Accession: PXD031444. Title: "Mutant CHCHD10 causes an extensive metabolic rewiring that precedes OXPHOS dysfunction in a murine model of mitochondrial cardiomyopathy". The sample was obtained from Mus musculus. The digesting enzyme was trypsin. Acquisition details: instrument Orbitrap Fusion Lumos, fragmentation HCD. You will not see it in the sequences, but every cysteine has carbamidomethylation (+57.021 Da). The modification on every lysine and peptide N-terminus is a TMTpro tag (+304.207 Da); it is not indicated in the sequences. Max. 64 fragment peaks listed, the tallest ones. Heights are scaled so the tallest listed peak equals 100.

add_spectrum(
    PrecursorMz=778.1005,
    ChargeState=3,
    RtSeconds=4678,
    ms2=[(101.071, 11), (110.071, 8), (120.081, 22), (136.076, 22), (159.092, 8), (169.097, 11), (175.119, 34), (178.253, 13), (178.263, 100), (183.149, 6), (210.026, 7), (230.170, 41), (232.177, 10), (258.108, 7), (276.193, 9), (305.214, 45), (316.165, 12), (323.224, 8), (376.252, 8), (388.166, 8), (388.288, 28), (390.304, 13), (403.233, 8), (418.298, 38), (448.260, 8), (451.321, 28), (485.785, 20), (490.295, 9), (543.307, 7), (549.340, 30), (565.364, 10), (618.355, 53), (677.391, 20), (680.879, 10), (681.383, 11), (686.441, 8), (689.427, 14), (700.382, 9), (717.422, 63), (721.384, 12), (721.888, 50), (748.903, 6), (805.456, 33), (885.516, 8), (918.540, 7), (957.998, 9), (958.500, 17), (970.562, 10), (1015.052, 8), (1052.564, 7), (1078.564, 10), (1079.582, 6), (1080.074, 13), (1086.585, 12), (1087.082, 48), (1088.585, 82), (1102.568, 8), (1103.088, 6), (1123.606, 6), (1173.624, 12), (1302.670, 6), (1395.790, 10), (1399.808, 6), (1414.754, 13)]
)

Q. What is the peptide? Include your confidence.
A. LMQQLLESDKYAER (99%)

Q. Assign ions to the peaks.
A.
* 175.119 = y1
* 970.562 = y5
* 485.785 = y5 2+
* 1414.754 = y9
* 957.998 = y13 2+
* 418.298 = b1
* 549.340 = b2
* 677.391 = b3
* 805.456 = b4
* 918.540 = b5
* 1079.582 = b13 2+
* 390.304 = a1
* 388.166 = internal MQQ
* 101.071 = imm. Q
* 136.076 = imm. Y
* 305.214 = tag ion
* 958.500 = y13 2+ 13C
* 1080.074 = b13 2+ 13C

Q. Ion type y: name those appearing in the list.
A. y1, y5, y9 and y13.

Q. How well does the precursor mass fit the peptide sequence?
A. The m/z should be 778.0991 in theory, so the error is +1.8 ppm.

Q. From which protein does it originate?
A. Stalled ribosome sensor GCN1 (Gcn1, E9PVA8), residues 1381 to 1394.